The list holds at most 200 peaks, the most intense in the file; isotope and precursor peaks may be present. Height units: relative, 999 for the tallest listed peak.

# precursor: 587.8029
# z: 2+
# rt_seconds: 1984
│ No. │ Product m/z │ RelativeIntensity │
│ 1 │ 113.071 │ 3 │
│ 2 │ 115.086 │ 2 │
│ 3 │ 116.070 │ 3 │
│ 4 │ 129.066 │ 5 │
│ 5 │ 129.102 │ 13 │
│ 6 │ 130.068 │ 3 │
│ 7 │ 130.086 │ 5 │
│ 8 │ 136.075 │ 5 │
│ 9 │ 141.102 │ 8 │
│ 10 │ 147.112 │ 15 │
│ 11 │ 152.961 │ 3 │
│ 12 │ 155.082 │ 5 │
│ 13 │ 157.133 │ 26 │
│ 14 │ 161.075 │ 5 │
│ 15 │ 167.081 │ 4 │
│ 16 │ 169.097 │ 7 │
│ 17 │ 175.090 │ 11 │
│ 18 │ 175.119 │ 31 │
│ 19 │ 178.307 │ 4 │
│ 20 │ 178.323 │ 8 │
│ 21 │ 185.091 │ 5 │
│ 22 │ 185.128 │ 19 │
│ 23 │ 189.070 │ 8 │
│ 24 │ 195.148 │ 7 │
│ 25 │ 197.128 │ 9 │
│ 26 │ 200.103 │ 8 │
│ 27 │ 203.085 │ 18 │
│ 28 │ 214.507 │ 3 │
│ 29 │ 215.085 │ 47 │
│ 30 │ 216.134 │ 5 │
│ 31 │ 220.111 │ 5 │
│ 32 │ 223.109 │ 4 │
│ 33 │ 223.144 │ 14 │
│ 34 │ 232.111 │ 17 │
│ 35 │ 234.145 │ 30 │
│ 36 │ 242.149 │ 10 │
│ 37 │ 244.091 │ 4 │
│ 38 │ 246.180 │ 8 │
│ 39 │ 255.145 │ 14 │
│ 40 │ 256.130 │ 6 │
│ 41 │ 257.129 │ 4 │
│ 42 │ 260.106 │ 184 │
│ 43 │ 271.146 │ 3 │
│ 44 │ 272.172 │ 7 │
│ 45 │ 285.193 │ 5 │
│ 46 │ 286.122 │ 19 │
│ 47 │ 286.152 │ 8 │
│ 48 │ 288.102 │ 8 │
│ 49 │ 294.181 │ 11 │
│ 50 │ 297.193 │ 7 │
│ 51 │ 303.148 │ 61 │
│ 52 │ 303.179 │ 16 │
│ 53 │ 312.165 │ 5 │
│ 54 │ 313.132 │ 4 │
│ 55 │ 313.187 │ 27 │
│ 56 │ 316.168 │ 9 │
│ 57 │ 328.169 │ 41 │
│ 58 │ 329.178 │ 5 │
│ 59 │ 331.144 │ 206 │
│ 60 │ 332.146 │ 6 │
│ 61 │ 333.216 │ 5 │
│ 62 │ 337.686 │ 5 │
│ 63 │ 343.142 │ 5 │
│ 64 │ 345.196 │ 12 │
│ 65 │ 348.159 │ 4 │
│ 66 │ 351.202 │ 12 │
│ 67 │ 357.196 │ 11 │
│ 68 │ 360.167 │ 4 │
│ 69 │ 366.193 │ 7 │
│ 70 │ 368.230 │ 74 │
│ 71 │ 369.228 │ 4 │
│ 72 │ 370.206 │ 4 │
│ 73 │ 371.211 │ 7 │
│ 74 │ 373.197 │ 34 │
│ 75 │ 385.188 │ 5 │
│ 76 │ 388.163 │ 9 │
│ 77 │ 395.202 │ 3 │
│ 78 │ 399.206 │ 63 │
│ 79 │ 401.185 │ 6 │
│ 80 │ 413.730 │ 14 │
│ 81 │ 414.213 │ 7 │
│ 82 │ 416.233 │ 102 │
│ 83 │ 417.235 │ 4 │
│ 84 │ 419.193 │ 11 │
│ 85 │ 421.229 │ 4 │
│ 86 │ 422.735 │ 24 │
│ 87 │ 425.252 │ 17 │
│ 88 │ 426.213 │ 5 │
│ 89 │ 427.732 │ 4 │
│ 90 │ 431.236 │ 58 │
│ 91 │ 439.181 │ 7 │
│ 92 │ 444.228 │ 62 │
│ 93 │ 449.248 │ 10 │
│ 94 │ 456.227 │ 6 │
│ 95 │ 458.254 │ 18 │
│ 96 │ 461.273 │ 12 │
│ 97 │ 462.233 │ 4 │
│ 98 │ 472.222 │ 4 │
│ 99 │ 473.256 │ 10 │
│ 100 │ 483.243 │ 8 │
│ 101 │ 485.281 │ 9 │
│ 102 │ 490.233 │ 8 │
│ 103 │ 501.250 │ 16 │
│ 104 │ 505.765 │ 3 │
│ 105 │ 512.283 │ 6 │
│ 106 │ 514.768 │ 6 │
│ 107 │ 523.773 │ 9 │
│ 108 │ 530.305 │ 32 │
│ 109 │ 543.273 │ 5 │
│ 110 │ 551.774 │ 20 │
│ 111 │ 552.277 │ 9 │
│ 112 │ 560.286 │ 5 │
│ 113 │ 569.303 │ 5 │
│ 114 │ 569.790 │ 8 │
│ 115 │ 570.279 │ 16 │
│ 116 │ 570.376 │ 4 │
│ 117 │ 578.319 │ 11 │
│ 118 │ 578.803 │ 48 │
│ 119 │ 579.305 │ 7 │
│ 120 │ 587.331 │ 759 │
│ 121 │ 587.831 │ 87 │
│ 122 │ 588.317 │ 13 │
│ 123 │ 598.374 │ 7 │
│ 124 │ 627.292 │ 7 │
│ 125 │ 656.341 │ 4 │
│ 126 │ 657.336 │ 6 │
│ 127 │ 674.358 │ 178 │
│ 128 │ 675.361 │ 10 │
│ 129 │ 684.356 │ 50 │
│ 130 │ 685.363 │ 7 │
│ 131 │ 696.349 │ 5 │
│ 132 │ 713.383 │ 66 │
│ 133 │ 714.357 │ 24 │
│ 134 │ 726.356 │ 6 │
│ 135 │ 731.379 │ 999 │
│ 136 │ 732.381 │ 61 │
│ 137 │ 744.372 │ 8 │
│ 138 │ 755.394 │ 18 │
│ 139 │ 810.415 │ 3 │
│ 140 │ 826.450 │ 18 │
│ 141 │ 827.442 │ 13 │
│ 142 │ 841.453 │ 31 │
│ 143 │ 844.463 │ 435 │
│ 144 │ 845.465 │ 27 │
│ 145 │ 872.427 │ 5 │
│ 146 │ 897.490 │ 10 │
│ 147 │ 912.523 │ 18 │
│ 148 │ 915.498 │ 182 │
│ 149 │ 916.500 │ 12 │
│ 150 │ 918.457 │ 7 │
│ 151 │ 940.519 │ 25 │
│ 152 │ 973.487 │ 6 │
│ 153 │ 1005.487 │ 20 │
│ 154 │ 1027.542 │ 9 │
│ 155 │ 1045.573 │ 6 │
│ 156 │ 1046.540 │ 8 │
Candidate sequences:
1. AGMALGSGVQQR: 99%
Mods: none
Chemical formula: C47H83N17O16S
Monoisotopic mass: 1173.5924 Da
Cleavages seen: 9 of 11
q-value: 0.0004
Residues whose order the peaks leave open: A1-G2, S7-G8
Matched peaks: 731.379: y7; 844.463: y8; 331.144: b4; 260.106: b3; 915.498: y9; 674.358: y6; 416.233: a5; 444.228: b5; 303.148: a4; 732.381: y7 iso1; 431.236: y3; 578.803: parent-H2O 2+; 530.305: y4; 175.119: y1; 845.465: y8 iso1; 157.133: internal AL-CO; 714.357: y7-NH3; 422.735: y8 2+; 185.128: internal AL; 826.450: y8-H2O; 203.085: internal MA; 458.254: y9 2+; 232.111: a3; 303.179: y2; 501.250: b6; 413.730: y8-H2O 2+; 827.442: y8-NH3; 916.500: y9 iso1; 175.090: internal MA-CO; 897.490: y9-H2O; 675.361: y6 iso1; 473.256: a6; 242.149: internal ALG; 449.248: y9-H2O 2+; 523.773: y10 2+; 316.168: internal MAL; 1046.540: y10; 483.243: b6-H2O; 744.372: b9; 189.070: internal GM; 286.152: y2-NH3; 414.213: y3-NH3; 627.292: b8-H2O; 579.305: parent-H2O 2+ iso1; 366.193: y7 2+; 332.146: b4 iso1; 514.768: y10-H2O 2+; 657.336: y6-NH3; 726.356: b9-H2O; 426.213: b5-H2O; 161.075: internal GM-CO; 129.066: b2; 337.686: y6 2+; 872.427: b10; 417.235: a5 iso1; 656.341: y6-H2O; 313.132: b4-H2O
Another precursor seems to contribute: RAGLSIDQVSK, 2+, precursor 587.33. Ions: 147.112: y1; 234.145: y2; 461.273: y4; 485.281: b5; 841.453: b8; 940.519: b9

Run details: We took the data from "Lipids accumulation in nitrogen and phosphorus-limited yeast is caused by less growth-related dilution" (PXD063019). Species in the dataset: Yarrowia lipolytica and Rhodotorula toruloides. The sample: strain: IFO0880; material: cells; method: label-free data-dependent acquisition, Orbitrap Fusion Lumos. Proteins were cut into peptides with trypsin. Precursor fragmentation: HCD.